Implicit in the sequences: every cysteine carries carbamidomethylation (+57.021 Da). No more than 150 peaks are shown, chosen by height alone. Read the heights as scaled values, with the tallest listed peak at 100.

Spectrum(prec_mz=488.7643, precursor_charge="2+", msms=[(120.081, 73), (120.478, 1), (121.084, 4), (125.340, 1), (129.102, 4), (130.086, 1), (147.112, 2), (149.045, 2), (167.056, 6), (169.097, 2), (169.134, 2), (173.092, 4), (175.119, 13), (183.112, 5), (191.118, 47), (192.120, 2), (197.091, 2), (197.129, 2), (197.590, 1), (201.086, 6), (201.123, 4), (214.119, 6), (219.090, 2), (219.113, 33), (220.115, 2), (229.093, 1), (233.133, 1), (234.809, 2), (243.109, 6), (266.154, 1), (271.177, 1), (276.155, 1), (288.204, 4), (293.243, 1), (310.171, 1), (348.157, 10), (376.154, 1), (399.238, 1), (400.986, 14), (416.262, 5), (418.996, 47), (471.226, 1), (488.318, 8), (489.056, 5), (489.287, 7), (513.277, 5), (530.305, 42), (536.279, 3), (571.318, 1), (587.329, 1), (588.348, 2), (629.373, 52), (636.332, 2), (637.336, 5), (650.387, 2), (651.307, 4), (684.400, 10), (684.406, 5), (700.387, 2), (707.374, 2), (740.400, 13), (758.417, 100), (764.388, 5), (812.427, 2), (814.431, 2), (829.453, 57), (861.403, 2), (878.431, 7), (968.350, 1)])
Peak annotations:
m/z 175.12: y1 +R
m/z 288.20: y2 +L
m/z 416.26: y3 +Q
m/z 530.31: y4 +N
m/z 629.37: y5 +V
m/z 758.42: y6 +E
m/z 829.45: y7 +A
m/z 219.11: b2 +FA
m/z 348.16: b3 +E
m/z 271.18: y2-NH3
m/z 399.24: y3-NH3
m/z 513.28: y4-NH3
m/z 740.40: y6-H2O
m/z 812.43: y7-NH3
m/z 191.12: a2
m/z 173.09: AE-CO internal
m/z 201.09: AE internal
m/z 214.12: VN internal
m/z 243.11: NQ internal
m/z 120.08: imm. F
m/z 121.08: imm. F M+1
m/z 192.12: a2 M+1
m/z 220.12: b2 M+1
Best candidate: FAEVNQLR, very strong
Modifications: none
Formula: C43H69N13O13
Error: +0.3 ppm
Intensity explained: 73%
Bond coverage: 7 of 7
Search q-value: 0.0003
From protein: Vacuolar protein sorting-associated protein 41 homolog (LOC113508088, A0A7E5X116)
Protein positions: 436-443
Neutral mass: 975.514 Da
Residues the ladder does not order: none

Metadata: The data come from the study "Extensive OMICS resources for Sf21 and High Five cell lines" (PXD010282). Species in the dataset: Spodoptera frugiperda and Trichoplusia ni. Conditions of this sample: strain: High Five; material: cells; extract: tryptic peptides, high pH reversed-phase prefractionated; method: MaxQuant Andromeda peak list, HCD FTMS. The peptides result from digestion with trypsin. These are deconvoluted peaks, so an ion of higher charge, the precursor included, can appear at its 1+ m/z.